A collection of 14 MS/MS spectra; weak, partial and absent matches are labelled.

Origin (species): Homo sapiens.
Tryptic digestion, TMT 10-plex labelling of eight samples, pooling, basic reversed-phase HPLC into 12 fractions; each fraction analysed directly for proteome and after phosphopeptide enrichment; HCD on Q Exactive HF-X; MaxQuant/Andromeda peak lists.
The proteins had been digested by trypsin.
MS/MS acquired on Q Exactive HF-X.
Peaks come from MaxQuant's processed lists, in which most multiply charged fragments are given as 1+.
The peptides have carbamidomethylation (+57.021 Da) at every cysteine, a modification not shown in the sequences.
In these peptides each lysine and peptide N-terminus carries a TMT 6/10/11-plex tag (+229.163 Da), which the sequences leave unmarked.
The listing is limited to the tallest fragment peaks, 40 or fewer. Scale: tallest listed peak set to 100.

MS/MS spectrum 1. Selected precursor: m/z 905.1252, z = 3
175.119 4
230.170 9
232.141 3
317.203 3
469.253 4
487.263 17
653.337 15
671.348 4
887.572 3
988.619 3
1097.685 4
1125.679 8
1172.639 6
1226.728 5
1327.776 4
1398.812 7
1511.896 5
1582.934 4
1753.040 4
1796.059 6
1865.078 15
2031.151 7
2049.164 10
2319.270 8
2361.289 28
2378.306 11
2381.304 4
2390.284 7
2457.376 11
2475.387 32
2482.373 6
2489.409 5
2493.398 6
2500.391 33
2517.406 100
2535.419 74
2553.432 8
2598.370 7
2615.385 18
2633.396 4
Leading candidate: SAAAKTHTTALAGRS(ph)PS(ph)PASGR
Est. probability: 98%
Modifications: phosphorylation on S15 and phosphorylation on S17
Cleavages seen: 13 of 21
Species: Homo sapiens
Observed mass: 2712.354 Da
Peak annotations: {"y1": 175.119, "y2": 232.141, "y5": 487.263, "b1": 317.203, "b5": 887.572, "b6": 988.619, "b7": 1125.679, "b8": 1226.728, "b9": 1327.776, "b10": 1398.812, "b11": 1511.896, "b12": 1582.934, "b14": 1796.059, "y5-H2O": 469.253, "y7-H3PO4": 653.337, "b15-H3PO4": 1865.078, "a7": 1097.685, "cleaved tag": 230.170}

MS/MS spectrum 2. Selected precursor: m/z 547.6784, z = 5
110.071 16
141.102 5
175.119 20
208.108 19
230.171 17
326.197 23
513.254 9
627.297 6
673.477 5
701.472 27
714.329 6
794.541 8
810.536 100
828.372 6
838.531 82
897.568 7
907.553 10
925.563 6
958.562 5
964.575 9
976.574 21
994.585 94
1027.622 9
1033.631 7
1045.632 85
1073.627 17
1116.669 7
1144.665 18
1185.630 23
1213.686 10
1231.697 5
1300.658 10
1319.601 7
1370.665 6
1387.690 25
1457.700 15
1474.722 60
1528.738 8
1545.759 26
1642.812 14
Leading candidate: KGGHSS(ph)PASSDKNSNSNHR
Est. probability: 98%
Modifications: phosphorylation on S6
Cleavages seen: 14 of 18
Species: Homo sapiens
Observed mass: 2733.356 Da
Peak annotations: {"y1": 175.119, "y4": 513.254, "y5": 627.297, "y6": 714.329, "y7": 828.372, "y8": 1185.630, "y9": 1300.658, "y10": 1387.690, "y11": 1474.722, "y12": 1545.759, "y13": 1642.812, "b3": 701.472, "b4": 838.531, "b5": 925.563, "y10-NH3": 1370.665, "y11-NH3": 1457.700, "y12-NH3": 1528.738, "b5-H2O": 907.553, "b6-H3PO4": 994.585, "a3": 673.477, "a4": 810.536, "a5": 897.568, "immonium H": 110.071, "cleaved tag": 230.171}

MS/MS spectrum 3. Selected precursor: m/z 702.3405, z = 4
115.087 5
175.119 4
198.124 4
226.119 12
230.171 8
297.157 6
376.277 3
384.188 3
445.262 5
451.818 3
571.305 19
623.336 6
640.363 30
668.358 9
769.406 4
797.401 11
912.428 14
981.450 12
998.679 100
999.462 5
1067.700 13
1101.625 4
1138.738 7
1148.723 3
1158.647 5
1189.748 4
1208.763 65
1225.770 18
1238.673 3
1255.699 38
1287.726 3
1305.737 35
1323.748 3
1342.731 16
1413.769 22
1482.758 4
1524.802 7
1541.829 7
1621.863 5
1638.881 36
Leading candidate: SQGS(ph)PEDSAPQASPGPSKQQER
Est. probability: 98%
Modifications: phosphorylation on S4
Cleavages seen: 9 of 21
Species: Homo sapiens
Observed mass: 2805.333 Da
Peak annotations: {"y1": 175.119, "y7": 1101.625, "y8": 1158.647, "y9": 1255.699, "y10": 1342.731, "y11": 1413.769, "y12": 1541.829, "y13": 1638.881, "b2": 445.262, "y9-NH3": 1238.673, "y12-NH3": 1524.802, "y13-NH3": 1621.863, "b4-H3PO4": 571.305, "b5-H3PO4": 668.358, "b6-H3PO4": 797.401, "b7-H3PO4": 912.428, "b8-H3PO4": 999.462, "int. APQ": 297.157, "int. SAPQ": 384.188, "cleaved tag": 230.171}

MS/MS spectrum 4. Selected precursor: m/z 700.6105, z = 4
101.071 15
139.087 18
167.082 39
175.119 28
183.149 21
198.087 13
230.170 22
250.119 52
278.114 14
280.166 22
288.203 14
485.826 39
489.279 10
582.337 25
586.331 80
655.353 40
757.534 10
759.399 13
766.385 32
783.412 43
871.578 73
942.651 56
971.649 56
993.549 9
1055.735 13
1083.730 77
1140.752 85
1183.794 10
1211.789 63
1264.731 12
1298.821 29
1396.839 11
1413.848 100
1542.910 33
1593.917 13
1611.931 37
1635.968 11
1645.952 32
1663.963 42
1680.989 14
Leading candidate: KGLNVIGASDQS(ph)PLQS(ph)PSNLR
Est. probability: 99%
Modifications: phosphorylation on S12 and phosphorylation on S16
Cleavages seen: 12 of 20
Species: Homo sapiens
Observed mass: 2798.413 Da
Peak annotations: {"y1": 175.119, "y2": 288.203, "y4": 489.279, "y5": 586.331, "b3": 757.534, "b4": 871.578, "b5^2": 485.826, "b6": 1083.730, "b7": 1140.752, "b8": 1211.789, "b9": 1298.821, "b10": 1413.848, "y6-H3PO4": 655.353, "y7-H3PO4": 783.412, "y9-H3PO4": 993.549, "a6": 1055.735, "a8": 1183.794, "immonium Q": 101.071, "cleaved tag": 230.170}

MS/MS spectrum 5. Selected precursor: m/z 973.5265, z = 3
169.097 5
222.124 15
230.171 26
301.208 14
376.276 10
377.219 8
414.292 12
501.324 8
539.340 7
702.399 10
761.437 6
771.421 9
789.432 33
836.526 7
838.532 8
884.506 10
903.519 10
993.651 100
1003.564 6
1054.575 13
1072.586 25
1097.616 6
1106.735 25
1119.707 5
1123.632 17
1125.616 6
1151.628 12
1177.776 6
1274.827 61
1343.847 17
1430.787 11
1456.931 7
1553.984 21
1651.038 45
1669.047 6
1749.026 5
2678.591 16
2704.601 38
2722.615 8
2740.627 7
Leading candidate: ALSSGGSITS(ph)PPLS(ph)PALPKYK
Est. probability: 99%
Modifications: phosphorylation on S10 and phosphorylation on S14
Cleavages seen: 13 of 20
Species: Homo sapiens
Observed mass: 2917.558 Da
Peak annotations: {"y1": 376.276, "y2": 539.340, "y4": 993.651, "y5": 1106.735, "y6": 1177.776, "y7": 1274.827, "y11": 1749.026, "b1": 301.208, "b2": 414.292, "b3": 501.324, "b6": 702.399, "b7": 789.432, "b9": 1003.564, "y8-H3PO4": 1343.847, "y9-H3PO4": 1456.931, "y10-H3PO4": 1553.984, "y11-H3PO4": 1651.038, "b7-H2O": 771.421, "b8-H2O": 884.506, "b10-H3PO4": 1072.586, "a7": 761.437, "int. PA": 169.097, "cleaved tag": 230.171}

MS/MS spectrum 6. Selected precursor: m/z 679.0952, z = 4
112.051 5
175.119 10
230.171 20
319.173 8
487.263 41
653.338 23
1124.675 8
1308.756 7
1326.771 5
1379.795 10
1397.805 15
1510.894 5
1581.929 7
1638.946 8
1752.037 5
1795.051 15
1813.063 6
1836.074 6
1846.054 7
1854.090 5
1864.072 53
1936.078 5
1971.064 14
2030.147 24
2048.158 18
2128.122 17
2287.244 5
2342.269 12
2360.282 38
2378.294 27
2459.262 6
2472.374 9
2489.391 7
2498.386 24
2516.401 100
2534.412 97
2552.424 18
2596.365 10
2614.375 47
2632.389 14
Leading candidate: S(ph)AAAKTHTTALAGRSPS(ph)PASGR
Est. probability: 30%
Alternative assignments: SAAAKTHTTALAGRS(ph)PS(ph)PASGR (confidence 20%); none of these (confidence 50%)
Observed mass: 2712.352 Da
Peak annotations, assuming the first: {"y1": 175.119, "y3": 319.173, "y5": 487.263, "y7-H3PO4": 653.338, "cleaved tag": 230.171}

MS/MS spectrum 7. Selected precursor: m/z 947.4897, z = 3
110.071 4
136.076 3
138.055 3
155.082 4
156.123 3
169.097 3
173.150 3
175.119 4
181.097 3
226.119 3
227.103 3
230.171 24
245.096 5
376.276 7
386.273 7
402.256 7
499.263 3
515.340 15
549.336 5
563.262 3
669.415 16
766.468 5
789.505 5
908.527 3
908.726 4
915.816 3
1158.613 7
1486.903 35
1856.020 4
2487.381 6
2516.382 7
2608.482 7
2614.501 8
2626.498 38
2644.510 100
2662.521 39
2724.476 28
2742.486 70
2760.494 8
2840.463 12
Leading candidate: RYPS(ph)SISSS(ph)PQKDLTQAK
Est. probability: 25%
Alternative assignments: RYPSS(ph)ISSS(ph)PQKDLTQAK (confidence 15%); RYPSSIS(ph)SS(ph)PQKDLTQAK (confidence 15%); RYPSSISS(ph)S(ph)PQKDLTQAK (confidence 10%); none of these (confidence 35%)
Observed mass: 2839.447 Da
Peak annotations, assuming the first: {"y1": 376.276, "y5": 789.505, "y9": 1486.903, "b1": 386.273, "b2": 549.336, "prec": 2840.463, "immonium Y": 136.076, "cleaved tag": 230.171}

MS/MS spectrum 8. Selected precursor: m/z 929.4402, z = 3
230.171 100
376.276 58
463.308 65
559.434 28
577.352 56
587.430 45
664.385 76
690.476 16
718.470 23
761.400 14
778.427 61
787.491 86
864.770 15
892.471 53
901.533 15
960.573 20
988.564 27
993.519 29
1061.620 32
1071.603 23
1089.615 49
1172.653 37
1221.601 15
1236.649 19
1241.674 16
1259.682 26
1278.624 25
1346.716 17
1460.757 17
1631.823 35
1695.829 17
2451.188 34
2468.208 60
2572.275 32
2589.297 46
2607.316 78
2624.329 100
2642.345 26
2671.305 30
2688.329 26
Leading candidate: KMS(ph)GGSTM(ox)SSGGGNTNNSNSK
Est. probability: 40%
Alternative assignments: KMSGGS(ph)TM(ox)SSGGGNTNNSNSK (confidence 20%); KMSGGSTM(ox)SS(ph)GGGNTNNSNSK (confidence 15%); KMSGGSTM(ox)S(ph)SGGGNTNNSNSK (confidence 15%)
Species: Homo sapiens
Observed mass: 2785.299 Da
Peak annotations, assuming the first: {"y1": 376.276, "y2": 463.308, "y3": 577.352, "y4": 664.385, "y5": 778.427, "y6": 892.471, "y7": 993.519, "y10": 1221.601, "y11": 1278.624, "b1": 587.430, "b2": 718.470, "y5-NH3": 761.400, "b3-H3PO4": 787.491, "b5-H3PO4": 901.533, "b6-H3PO4": 988.564, "b7-H3PO4": 1089.615, "b8-H3PO4": 1236.649, "b14-H3PO4": 1695.829, "a1": 559.434, "a2": 690.476, "cleaved tag": 230.171}

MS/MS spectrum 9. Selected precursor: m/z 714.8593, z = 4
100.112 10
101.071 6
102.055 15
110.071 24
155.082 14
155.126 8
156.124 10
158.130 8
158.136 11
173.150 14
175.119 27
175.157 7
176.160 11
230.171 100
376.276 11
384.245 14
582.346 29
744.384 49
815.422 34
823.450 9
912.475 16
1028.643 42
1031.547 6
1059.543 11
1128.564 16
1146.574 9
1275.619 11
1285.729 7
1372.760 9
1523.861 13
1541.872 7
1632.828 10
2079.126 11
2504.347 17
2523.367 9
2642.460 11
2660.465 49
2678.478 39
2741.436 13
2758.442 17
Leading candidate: PGPTPSGT(ph)NVGSSGRS(ph)PSKAVAAR
Est. probability: 55%
Alternative assignments: PGPTPS(ph)GTNVGSSGRS(ph)PSKAVAAR (confidence 10%); PGPTPSGTNVGS(ph)SGRS(ph)PSKAVAAR (confidence 5%); PGPTPSGTNVGSS(ph)GRS(ph)PSKAVAAR (confidence 5%); none of these (confidence 25%)
Observed mass: 2855.408 Da
Peak annotations, assuming the first: {"y1": 175.119, "y8": 1028.643, "b2": 384.245, "b4": 582.346, "b7": 823.450, "y14-H3PO4": 1541.872, "cleaved tag": 230.171}

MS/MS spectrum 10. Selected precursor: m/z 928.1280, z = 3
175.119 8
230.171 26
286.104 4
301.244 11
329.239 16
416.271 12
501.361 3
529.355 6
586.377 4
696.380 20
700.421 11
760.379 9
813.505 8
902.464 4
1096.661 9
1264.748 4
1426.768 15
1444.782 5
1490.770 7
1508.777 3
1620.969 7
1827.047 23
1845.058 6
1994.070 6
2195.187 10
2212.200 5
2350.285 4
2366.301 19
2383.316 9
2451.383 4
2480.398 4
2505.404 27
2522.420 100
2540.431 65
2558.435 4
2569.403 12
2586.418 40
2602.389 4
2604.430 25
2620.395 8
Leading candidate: VSIGNITLS(ph)PAISRHS(ph)PVQM(ox)NR
Est. probability: 75%
Alternative assignments: VSIGNIT(ph)LSPAISRHS(ph)PVQM(ox)NR (confidence 15%)
Species: Homo sapiens
Observed mass: 2781.362 Da
Peak annotations, assuming the first: {"y1": 175.119, "y6": 760.379, "b1": 329.239, "b2": 416.271, "b3": 529.355, "b4": 586.377, "b5": 700.421, "b6": 813.505, "y6-CH4SO": 696.380, "y13-H3PO4": 1490.770, "b9-H3PO4": 1096.661, "b11-H3PO4": 1264.748, "b14-H3PO4": 1620.969, "a1": 301.244, "a3": 501.361, "cleaved tag": 230.171}

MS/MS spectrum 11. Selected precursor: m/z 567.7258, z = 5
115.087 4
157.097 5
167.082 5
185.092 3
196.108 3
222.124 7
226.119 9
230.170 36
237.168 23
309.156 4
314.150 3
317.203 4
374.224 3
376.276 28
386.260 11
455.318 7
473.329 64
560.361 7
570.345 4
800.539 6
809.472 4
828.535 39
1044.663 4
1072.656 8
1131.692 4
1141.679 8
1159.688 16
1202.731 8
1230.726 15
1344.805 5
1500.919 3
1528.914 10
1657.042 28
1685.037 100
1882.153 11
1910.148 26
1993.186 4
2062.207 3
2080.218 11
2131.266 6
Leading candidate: SGPKPFSAPKPQTS(ph)PSPK
Est. probability: 80%
Alternative assignments: SGPKPFSAPKPQT(ph)SPSPK (confidence 15%)
Species: Homo sapiens
Observed mass: 2833.593 Da
Peak annotations, assuming the first: {"y1": 376.276, "y2": 473.329, "y2^2": 237.168, "y3": 560.361, "b1": 317.203, "b2": 374.224, "b4": 828.535, "b6": 1072.656, "b7": 1159.688, "b8": 1230.726, "b10": 1685.037, "b12": 1910.148, "y2-H2O": 455.318, "b7-H2O": 1141.679, "b13-H2O": 1993.186, "b14-H3PO4": 2080.218, "a4": 800.539, "a6": 1044.663, "a7": 1131.692, "a8": 1202.731, "a10": 1657.042, "a12": 1882.153, "int. PS-CO": 157.097, "int. PS-H2O": 167.082, "int. PS": 185.092, "int. PQ": 226.119, "cleaved tag": 230.170}

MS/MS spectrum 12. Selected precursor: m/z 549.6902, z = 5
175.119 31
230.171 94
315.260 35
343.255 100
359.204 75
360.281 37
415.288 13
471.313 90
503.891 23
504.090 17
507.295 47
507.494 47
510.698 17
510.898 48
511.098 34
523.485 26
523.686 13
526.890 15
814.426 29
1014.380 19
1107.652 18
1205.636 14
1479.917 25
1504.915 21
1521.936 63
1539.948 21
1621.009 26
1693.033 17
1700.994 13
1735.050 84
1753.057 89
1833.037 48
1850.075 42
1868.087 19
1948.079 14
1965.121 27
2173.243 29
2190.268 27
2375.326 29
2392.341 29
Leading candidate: IQNNDNVGKPKS(ph)RS(ph)PSR
Est. probability: 98%
Modifications: phosphorylation on S12 and phosphorylation on S14
Cleavages seen: 5 of 16
Species: Homo sapiens
Observed mass: 2743.415 Da
Peak annotations: {"y1": 175.119, "y3": 359.204, "b1": 343.255, "b2": 471.313, "b5": 814.426, "y8-H3PO4": 1205.636, "y12-H3PO4": 1833.037, "a1": 315.260, "cleaved tag": 230.171}

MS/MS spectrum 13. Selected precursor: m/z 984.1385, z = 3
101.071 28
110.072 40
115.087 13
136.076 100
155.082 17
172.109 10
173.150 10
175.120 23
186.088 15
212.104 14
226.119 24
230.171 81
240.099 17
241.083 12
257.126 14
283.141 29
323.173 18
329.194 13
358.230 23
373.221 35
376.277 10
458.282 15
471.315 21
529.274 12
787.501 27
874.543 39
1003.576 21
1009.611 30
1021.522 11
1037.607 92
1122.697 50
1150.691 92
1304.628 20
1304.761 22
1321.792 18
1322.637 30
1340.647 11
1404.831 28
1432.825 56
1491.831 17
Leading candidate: TGKEYIPGQPPLSQSS(ph)DSS(ph)PTR
Est. probability: 25%
Alternative assignments: TGKEYIPGQPPLSQS(ph)SDSS(ph)PTR (confidence 25%); TGKEYIPGQPPLS(ph)QSSDSS(ph)PTR (confidence 20%); none of these (confidence 30%)
Observed mass: 2949.394 Da
Peak annotations, assuming the first: {"y1": 175.120, "y3": 373.221, "b4": 874.543, "b5": 1037.607, "b6": 1150.691, "b8": 1304.761, "b9": 1432.825, "y5-H3PO4": 529.274, "a5": 1009.611, "a6": 1122.697, "a9": 1404.831, "int. PG": 155.082, "int. GQ": 186.088, "int. QP": 226.119, "int. PGQ": 283.141, "int. QPP": 323.173, "immonium Q": 101.071, "immonium Y": 136.076, "cleaved tag": 230.171}

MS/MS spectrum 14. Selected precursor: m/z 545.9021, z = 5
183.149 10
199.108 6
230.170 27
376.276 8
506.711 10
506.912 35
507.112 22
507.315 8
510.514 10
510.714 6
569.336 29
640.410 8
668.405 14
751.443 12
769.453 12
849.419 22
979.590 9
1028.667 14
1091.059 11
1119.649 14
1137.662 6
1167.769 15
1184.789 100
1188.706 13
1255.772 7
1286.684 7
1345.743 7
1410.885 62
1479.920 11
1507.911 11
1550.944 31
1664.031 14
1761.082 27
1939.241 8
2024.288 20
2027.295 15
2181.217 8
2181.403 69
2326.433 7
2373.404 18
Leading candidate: RNS(ph)VTPLAS(ph)PEPTKKPR
Est. probability: 85%
Alternative assignments: RNSVT(ph)PLAS(ph)PEPTKKPR (confidence 15%)
Modifications: phosphorylation on S3 and phosphorylation on S9
Cleavages seen: 2 of 16
Species: Homo sapiens
Observed mass: 2724.474 Da
Peak annotations, assuming the first: {"y6": 1184.789, "y8": 1410.885, "y6-NH3": 1167.769, "y9-H3PO4": 1479.920, "y10-H3PO4": 1550.944, "y11-H3PO4": 1664.031, "y12-H3PO4": 1761.082, "b3-H3PO4": 569.336, "b4-H3PO4": 668.405, "b5-H3PO4": 769.453, "b5-H2O": 849.419, "b7-H3PO4": 979.590, "int. TP": 199.108, "cleaved tag": 230.170}